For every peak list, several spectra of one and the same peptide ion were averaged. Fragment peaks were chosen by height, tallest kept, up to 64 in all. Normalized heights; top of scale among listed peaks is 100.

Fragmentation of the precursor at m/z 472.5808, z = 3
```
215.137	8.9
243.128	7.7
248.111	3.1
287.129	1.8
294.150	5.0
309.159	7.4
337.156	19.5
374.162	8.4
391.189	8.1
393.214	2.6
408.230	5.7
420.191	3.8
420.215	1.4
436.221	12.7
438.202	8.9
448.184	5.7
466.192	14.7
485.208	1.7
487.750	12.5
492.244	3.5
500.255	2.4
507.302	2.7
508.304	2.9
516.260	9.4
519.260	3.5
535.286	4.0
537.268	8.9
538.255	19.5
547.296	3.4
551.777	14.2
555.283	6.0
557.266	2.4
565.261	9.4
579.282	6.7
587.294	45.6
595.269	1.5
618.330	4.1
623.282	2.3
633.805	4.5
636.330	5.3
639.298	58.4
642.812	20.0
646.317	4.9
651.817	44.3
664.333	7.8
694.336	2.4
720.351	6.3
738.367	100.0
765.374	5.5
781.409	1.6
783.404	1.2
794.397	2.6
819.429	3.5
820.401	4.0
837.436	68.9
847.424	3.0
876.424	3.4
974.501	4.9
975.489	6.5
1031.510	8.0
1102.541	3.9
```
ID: IEAAGHVVTFSER (99%)
PTMs: none
Elemental formula: C62H98N18O20
Residues whose order the peaks leave open: S11-R13
Interpreted peaks:
```
215.137	8.9 a(2)
243.128	7.7 b(2)
248.111	3.1 none
287.129	1.8 y(2)-NH3
294.150	5.0 int GHV
309.159	7.4 none
337.156	19.5 int AAGH
374.162	8.4 y(3)-NH3
391.189	8.1 y(3)
393.214	2.6 int GHVV
408.230	5.7 none
420.191	3.8 none
420.215	1.4 none
436.221	12.7 none
438.202	8.9 none
448.184	5.7 none
466.192	14.7 none
485.208	1.7 none
487.750	12.5 y(8)^2
492.244	3.5 none
500.255	2.4 none
507.302	2.7 none
508.304	2.9 none
516.260	9.4 y(9)^2
519.260	3.5 none
535.286	4.0 none
537.268	8.9 none
538.255	19.5 y(4)
547.296	3.4 none
551.777	14.2 y(10)^2
555.283	6.0 none
557.266	2.4 none
565.261	9.4 none
579.282	6.7 b(6)
587.294	45.6 y(11)^2
595.269	1.5 none
618.330	4.1 none
623.282	2.3 none
633.805	4.5 none
636.330	5.3 none
639.298	58.4 y(5)
642.812	20.0 y(12)-H2O^2
646.317	4.9 none
651.817	44.3 y(12)^2
664.333	7.8 none
694.336	2.4 none
720.351	6.3 y(6)-H2O
738.367	100.0 y(6)
765.374	5.5 none
781.409	1.6 none
783.404	1.2 none
794.397	2.6 none
819.429	3.5 y(7)-H2O
820.401	4.0 y(7)-NH3
837.436	68.9 y(7)
847.424	3.0 none
876.424	3.4 none
974.501	4.9 y(8)
975.489	6.5 none
1031.510	8.0 y(9)
1102.541	3.9 y(10)
```

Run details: Sample source (organism): Zea mays. MS/MS fragmentation: CID.